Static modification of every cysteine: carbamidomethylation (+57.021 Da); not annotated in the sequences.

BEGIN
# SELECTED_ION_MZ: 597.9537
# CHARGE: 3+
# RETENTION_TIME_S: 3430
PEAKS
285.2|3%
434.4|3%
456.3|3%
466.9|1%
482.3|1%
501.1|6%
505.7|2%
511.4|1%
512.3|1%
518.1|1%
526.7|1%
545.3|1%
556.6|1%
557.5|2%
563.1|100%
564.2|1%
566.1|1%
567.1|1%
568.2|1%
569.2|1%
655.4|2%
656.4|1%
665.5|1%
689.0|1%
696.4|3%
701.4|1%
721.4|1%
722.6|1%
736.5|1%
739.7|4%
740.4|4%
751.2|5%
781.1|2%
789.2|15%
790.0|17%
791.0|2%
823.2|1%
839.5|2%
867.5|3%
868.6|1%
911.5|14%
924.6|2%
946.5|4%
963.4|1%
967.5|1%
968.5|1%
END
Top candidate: FSGGYGLGQDLSFGVCK, probability 90%
Formula: C80H118N20O25S | Precursor mass error: +5.3 ppm | Explained intensity: 6% | Cleavages seen: 3 of 16 | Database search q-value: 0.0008 | Precursor neutral mass: 1790.839 Da | Order not fixed by the main ion series: F1-G3, G4-G6, L7-Q9, D10-K17
Peak annotations: b_6^2 285.2, b_9^2 434.4, y_14^2 751.2, b_9 867.5, b_9+i 868.6

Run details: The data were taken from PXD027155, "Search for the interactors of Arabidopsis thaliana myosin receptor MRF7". Material from Arabidopsis thaliana was analysed. The sample: strain: Col-0; material: whole seedlings; genotype: overexpression of GFP-ΔMRF7 (lacking DUF593); treatment: GFP-Trap pull-down; time: 2 weeks; medium: half-strength MS agar; extract: GFP-Trap co-immunoprecipitate, in-gel trypsin digest. Digested with trypsin. Mass spectrometer: LTQ Orbitrap Velos. Fragmentation method: CID. Fragment tolerance: 0.5 m/z.